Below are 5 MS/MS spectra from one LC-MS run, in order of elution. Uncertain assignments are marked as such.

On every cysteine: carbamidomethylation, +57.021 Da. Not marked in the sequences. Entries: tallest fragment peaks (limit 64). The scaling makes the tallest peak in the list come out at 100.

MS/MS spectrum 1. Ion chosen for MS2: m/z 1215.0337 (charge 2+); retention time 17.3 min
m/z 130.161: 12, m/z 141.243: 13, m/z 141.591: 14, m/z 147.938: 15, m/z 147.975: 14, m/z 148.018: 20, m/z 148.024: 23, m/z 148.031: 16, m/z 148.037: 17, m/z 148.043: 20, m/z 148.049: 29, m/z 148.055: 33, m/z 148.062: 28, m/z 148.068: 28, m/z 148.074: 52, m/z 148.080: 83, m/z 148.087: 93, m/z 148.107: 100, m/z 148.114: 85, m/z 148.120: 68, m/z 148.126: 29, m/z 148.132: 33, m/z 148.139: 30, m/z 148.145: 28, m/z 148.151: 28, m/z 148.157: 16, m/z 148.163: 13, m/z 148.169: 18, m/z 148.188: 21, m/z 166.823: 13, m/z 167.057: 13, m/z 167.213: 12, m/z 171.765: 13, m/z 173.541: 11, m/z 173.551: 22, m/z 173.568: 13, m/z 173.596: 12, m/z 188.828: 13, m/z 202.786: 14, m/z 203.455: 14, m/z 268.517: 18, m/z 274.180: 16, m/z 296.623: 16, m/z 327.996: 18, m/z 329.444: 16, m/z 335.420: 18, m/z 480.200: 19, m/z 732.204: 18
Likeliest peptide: none found
Neutral mass: 2428.053 Da

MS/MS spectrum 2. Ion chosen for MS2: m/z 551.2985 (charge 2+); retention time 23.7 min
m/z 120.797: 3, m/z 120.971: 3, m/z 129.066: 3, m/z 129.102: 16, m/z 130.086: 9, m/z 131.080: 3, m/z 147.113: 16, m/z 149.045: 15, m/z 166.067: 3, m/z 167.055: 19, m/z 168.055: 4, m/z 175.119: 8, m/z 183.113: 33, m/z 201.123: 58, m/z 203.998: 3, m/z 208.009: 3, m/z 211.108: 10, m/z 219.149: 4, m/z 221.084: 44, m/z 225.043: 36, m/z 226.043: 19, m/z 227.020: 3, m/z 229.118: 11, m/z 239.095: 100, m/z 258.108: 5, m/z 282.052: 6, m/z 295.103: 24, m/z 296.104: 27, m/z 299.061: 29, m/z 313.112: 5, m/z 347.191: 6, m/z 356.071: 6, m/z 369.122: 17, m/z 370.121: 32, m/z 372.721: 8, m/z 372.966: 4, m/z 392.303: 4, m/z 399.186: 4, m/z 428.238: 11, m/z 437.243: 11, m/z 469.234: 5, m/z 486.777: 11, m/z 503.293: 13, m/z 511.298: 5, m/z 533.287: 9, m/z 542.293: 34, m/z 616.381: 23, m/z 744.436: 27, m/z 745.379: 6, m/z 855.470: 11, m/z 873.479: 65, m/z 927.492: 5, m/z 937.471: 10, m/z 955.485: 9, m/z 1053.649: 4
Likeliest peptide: EVEQLRAEK
Confidence: firm
Molecular formula: C46H80N14O17
Mass error: -0.1 ppm
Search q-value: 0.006
Neutral mass: 1100.582 Da
Identified fragments:
147.113,y1
347.191,y3
503.293,y4
616.381,y5
744.436,y6
372.721,y6++
873.479,y7
437.243,y7++
486.777,y8++
229.118,b2
955.485,b8
129.102,y1-H2O
130.086,y1-NH3
855.470,y7-H2O
428.238,y7-H2O++
211.108,b2-H2O
937.471,b8-H2O
201.123,a2
927.492,a8
542.293,parent-H2O++
258.108,int. EQ

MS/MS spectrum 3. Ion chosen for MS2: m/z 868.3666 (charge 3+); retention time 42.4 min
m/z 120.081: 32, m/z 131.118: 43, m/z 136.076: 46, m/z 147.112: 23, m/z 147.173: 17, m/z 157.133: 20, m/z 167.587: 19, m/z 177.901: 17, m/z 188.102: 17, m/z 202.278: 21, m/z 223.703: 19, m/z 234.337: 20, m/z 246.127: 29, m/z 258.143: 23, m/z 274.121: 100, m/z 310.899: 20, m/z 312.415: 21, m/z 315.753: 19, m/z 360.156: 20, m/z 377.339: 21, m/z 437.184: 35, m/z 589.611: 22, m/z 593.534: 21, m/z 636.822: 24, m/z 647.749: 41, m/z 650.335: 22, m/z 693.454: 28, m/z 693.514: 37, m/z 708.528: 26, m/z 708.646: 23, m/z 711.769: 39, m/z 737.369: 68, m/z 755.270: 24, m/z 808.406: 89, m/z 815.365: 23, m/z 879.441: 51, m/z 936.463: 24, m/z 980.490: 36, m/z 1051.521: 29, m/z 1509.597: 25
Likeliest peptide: no confident match
Neutral mass: 2602.078 Da

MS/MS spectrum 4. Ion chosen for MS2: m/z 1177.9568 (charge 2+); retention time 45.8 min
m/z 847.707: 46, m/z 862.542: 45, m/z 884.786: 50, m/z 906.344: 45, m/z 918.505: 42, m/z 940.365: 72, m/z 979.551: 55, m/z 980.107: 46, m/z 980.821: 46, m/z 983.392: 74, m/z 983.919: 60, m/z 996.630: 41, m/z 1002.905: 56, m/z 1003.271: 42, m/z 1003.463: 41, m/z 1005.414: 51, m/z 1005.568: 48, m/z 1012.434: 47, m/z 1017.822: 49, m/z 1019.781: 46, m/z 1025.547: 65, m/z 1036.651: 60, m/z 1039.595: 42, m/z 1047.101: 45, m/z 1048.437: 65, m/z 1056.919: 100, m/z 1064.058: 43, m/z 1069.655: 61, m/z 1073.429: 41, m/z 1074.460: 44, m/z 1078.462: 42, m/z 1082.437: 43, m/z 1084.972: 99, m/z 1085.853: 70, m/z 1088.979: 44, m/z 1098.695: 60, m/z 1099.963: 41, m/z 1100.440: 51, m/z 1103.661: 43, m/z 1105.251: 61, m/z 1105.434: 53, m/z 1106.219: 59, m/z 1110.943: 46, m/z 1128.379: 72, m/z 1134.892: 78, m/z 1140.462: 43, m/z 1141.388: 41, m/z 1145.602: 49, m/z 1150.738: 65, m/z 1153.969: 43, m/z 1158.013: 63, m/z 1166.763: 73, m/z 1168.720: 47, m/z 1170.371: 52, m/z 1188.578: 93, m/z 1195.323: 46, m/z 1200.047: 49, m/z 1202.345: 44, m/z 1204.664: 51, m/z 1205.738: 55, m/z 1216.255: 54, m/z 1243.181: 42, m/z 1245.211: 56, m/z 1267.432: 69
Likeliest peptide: no reliable match
Neutral mass: 2353.899 Da

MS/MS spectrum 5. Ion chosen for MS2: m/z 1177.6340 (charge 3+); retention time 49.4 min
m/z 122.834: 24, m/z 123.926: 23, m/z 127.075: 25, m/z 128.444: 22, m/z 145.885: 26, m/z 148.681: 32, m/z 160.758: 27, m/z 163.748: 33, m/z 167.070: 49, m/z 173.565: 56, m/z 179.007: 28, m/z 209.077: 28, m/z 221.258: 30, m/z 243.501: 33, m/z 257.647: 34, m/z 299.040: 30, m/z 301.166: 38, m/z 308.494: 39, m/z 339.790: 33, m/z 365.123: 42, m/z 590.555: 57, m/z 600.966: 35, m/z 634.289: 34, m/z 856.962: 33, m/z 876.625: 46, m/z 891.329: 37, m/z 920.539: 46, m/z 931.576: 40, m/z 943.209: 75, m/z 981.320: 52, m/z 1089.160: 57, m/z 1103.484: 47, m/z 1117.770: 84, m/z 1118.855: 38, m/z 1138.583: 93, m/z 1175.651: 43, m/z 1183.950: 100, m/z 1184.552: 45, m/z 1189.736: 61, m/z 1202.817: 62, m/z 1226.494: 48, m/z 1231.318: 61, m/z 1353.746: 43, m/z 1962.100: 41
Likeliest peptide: unassigned
Neutral mass: 3529.880 Da

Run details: Proteins were cut into peptides with trypsin. The instrument in this experiment was Orbitrap Fusion.